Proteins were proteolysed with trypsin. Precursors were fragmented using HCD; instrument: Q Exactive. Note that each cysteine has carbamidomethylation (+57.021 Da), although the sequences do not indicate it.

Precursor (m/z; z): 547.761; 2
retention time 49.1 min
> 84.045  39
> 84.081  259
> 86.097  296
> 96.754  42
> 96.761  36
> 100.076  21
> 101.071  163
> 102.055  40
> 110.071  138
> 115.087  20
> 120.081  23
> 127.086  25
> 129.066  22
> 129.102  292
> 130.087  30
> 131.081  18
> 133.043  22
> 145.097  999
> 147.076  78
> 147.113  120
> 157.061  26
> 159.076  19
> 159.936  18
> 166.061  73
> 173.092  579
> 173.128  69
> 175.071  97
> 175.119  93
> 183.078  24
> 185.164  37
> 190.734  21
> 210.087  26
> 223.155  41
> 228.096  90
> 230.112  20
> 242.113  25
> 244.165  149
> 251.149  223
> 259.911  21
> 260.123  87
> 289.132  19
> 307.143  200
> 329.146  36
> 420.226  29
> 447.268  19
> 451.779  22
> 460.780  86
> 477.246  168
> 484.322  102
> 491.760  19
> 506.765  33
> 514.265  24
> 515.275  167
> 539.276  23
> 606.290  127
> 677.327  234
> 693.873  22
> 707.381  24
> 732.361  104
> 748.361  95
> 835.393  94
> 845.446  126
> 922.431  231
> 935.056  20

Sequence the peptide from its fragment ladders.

Precursor m/z 547.761 at 2+ works out to 1093.507 Da neutral mass.

The y series goes from the C-terminus, and its starting value is water plus a proton (19.018):
y1 147.113: +128.095 = K
y2 307.143: +160.030 = C(+57.02)
y3 420.226: +113.083 = L/I
y4 477.246: +57.020 = G
y5 606.290: +129.044 = E
y6 677.327: +71.037 = A
y7 748.361: +71.034 = A
y8 835.393: +87.032 = S
y9 922.431: +87.038 = S
Remaining mass between the last y ion and MH+: 172.08 = a gap, perhaps A + T

b series read N-terminus first; origin at a proton (1.007):
b2 173.092: +172.085 = a gap, perhaps A + T
b3 260.123: +87.031 = S

These singly charged ions give only part of the sequence: <gap 172.085>SSAAEGLCK. I and L are not distinguished.

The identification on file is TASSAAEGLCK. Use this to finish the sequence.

TA weighs 172.085, for the gap of 172.085.
Total: 1093.507 Da calculated, 1093.507 Da from the precursor.

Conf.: near certain, 99%
Peak assignments:
y1	147.113
y2	307.143
y3	420.226
y4	477.246
y5	606.290
y6	677.327
y7	748.361
y8	835.393
y9	922.431
b2	173.092
b3	260.123
y1-H2O	129.102
y1-NH3	130.087
y2-H2O	289.132
b3-H2O	242.113
b4-H2O	329.146
a2	145.097
int. AS-CO	131.081
int. SS-CO	147.076
int. SS-H2O	157.061
int. AS	159.076
int. SS	175.071
int. SAA	230.112
Imm-E-H2O	84.045
Imm-K-NH3	84.081
Imm-L/I	86.097
Imm-E	102.055
Imm-C(cam)	133.043